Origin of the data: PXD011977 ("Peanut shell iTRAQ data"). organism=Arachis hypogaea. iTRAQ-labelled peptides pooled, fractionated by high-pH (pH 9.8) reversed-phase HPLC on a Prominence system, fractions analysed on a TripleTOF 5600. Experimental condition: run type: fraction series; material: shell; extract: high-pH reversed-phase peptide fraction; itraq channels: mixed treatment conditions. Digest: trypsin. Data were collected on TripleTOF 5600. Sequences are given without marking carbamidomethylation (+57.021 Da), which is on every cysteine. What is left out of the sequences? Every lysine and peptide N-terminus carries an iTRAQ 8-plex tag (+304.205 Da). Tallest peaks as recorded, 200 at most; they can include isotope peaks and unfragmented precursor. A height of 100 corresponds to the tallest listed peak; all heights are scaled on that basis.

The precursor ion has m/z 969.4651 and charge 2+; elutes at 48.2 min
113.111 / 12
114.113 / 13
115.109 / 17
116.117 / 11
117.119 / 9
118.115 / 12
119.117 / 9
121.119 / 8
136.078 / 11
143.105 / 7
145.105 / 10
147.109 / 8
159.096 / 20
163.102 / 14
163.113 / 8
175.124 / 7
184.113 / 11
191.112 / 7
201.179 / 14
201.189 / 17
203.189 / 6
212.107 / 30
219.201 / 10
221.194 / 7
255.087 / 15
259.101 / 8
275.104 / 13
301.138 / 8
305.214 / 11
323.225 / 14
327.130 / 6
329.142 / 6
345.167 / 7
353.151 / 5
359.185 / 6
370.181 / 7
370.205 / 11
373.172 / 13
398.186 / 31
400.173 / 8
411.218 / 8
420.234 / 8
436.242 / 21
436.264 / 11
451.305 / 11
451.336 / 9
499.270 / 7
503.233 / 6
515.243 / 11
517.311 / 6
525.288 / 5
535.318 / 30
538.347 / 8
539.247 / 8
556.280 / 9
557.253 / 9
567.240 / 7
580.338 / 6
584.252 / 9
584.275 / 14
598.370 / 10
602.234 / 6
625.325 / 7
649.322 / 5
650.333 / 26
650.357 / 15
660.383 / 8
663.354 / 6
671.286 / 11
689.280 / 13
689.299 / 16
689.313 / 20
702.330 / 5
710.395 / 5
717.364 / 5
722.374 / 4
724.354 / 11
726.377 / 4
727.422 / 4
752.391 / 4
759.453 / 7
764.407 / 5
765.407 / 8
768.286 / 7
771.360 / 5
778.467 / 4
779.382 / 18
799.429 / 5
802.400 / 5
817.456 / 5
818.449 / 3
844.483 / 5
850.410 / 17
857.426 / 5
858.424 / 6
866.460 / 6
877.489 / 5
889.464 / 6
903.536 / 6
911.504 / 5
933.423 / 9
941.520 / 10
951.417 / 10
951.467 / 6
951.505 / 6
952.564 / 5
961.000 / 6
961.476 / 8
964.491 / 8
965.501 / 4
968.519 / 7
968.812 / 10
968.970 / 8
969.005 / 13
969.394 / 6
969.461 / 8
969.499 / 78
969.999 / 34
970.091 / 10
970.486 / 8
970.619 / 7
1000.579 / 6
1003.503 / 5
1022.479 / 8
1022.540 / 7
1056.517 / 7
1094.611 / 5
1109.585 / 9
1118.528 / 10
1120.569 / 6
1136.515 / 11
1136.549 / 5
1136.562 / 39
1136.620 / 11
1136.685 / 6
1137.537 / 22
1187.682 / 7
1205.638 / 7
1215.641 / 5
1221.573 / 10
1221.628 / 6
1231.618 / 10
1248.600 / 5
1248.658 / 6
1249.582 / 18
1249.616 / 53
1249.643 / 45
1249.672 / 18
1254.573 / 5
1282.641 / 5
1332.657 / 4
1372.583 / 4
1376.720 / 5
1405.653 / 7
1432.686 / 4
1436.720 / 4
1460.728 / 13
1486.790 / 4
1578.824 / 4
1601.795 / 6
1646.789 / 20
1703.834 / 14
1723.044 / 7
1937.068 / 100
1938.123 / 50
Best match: MVN[Deamidated]EATANIPNWWS [99%]
Mods: deamidation on N3; Theoretical neutral mass: 1936.9296 Da; Error: -7.2 ppm
Ions assigned:
reporter ion	113.111
reporter ion	114.113
reporter ion	115.109
reporter ion	116.117
reporter ion	117.119
reporter ion	118.115
reporter ion	119.117
reporter ion	121.119
b2-H2O	517.311
b2	535.318
b3	650.357
y5-H2O	671.286
y5	689.299
b4	779.382
b5	850.410
b6	951.467
p++	969.461
b8-H2O	1118.528
b8	1136.562
b9-H2O	1231.618
b9	1249.643
b11	1460.728
b12	1646.789